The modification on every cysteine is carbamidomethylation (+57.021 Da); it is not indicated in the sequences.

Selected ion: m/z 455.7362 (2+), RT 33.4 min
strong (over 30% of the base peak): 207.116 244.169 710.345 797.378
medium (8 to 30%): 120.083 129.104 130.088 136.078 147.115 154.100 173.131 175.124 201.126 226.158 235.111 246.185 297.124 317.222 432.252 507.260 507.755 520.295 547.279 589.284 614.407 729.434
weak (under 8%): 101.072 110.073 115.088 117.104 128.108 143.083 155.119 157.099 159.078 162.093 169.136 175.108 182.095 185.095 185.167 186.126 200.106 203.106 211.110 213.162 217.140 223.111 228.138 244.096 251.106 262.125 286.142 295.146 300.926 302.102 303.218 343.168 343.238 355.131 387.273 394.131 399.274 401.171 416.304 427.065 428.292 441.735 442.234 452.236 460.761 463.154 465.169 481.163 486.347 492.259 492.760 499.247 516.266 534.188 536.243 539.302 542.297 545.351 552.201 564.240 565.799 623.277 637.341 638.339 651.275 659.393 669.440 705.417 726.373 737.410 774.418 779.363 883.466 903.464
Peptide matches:
  ISYDDAVK (99%)
Modified residues: none
Molecular formula: C40H63N9O15
Monoisotopic mass: 909.4444 Da
Explained intensity: 37%
Protein match: Asparagine--tRNA ligase (asnS, A0AAW9KA48)
Measured neutral mass: 909.458 Da
Residues the ladder does not order: none
Annotated peaks: 129.104 is y1-H2O | 130.088 is y1-NH3 | 136.078 is immonium Y | 147.115 is y1 | 173.131 is a2 | 201.126 is b2 | 246.185 is y2 | 286.142 is int. DAV | 302.102 is int. DDA | 317.222 is y3 | 394.131 is int. YDD | 401.171 is int. DDAV | 432.252 is y4 | 465.169 is int. YDDA | 481.163 is int. SYDD | 547.279 is y5 | 710.345 is y6 | 779.363 is y7-H2O | 797.378 is y7
Likely also present: SFVQEDNELKR/3 at m/z 455.57, with 235.111 is b2 | 303.218 is y2 | 416.304 is y3 | 545.351 is y4 | 659.393 is y5 | 774.418 is y6 | 903.464 is y7

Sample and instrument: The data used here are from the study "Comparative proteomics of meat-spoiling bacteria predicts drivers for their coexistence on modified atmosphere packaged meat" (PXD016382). Experimental condition: material: bacterial cells; medium: meat simulation medium; time: exponential growth phase. Digestion enzyme: trypsin. Fragmentation was carried out by HCD, with Q Exactive HF-X as the instrument.